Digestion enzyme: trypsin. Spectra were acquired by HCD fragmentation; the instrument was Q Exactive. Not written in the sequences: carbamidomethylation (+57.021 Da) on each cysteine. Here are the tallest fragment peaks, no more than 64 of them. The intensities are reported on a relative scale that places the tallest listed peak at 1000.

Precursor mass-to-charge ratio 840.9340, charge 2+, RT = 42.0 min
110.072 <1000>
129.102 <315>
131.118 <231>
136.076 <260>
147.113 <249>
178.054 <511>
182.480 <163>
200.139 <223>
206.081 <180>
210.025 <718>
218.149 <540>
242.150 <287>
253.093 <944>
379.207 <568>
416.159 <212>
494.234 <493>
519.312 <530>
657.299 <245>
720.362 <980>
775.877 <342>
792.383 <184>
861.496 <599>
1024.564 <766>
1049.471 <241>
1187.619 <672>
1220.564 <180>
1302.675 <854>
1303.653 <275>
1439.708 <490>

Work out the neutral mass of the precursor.
The calculation (m/z − 1.00728) × 2 returns 1679.853 Da.

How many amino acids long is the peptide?
Its length is 15 residues.

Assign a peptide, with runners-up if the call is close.
1. IQHDYYGTAISTLAK: 99%

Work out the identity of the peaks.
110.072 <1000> [immonium H]
129.102 <315> [y(1)-H2O]
131.118 <231> [?]
136.076 <260> [immonium Y]
147.113 <249> [y(1)]
178.054 <511> [?]
182.480 <163> [?]
200.139 <223> [y(2)-H2O]
206.081 <180> [?]
210.025 <718> [?]
218.149 <540> [y(2)]
242.150 <287> [b(2)]
253.093 <944> [internal-HD]
379.207 <568> [b(3)]
416.159 <212> [?]
494.234 <493> [b(4)]
519.312 <530> [y(5)]
657.299 <245> [b(5)]
720.362 <980> [y(13)++]
775.877 <342> [y(14)-NH3++]
792.383 <184> [?]
861.496 <599> [y(9)]
1024.564 <766> [y(10)]
1049.471 <241> [b(9)]
1187.619 <672> [y(11)]
1220.564 <180> [?]
1302.675 <854> [y(12)]
1303.653 <275> [?]
1439.708 <490> [y(13)]

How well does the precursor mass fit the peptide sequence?
The theoretical m/z is 840.9332, which gives an error of +0.9 ppm.

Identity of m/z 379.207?
m/z 379.207 is due to b(3), that is, the first 3 residues (IQH), charge 1+.

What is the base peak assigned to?
Assignment for m/z 110.072: immonium H, i.e. the immonium ion of histidine.